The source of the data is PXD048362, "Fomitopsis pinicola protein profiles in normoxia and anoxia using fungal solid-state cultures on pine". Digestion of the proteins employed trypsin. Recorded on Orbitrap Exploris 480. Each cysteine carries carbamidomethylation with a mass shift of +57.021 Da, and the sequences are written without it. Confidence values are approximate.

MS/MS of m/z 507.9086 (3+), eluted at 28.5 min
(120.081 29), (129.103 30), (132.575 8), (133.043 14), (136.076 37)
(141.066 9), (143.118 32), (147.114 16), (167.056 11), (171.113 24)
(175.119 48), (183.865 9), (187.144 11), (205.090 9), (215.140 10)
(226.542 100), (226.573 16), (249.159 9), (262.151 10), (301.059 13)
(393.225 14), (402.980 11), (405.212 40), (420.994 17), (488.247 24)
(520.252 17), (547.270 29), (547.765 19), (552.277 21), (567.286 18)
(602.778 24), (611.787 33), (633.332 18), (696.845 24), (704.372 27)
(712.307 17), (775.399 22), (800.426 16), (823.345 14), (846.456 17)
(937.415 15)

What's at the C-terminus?
That is arginine (R).

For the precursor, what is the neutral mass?
1520.704 Da = 3 × (m/z − 1.00728).

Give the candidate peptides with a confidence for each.
EGLERPQCFTER
Certainty: 99%

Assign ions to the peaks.
imm. F = 120.081; imm. C(cam) = 133.043; y1 = 175.119; y3 = 405.212; y8++ = 547.270; y4 = 552.277; b5-H2O = 567.286; y9-H2O++ = 602.778; y9++ = 611.787; y11++ = 696.845; y5 = 712.307; y6-NH3 = 823.345; y7 = 937.415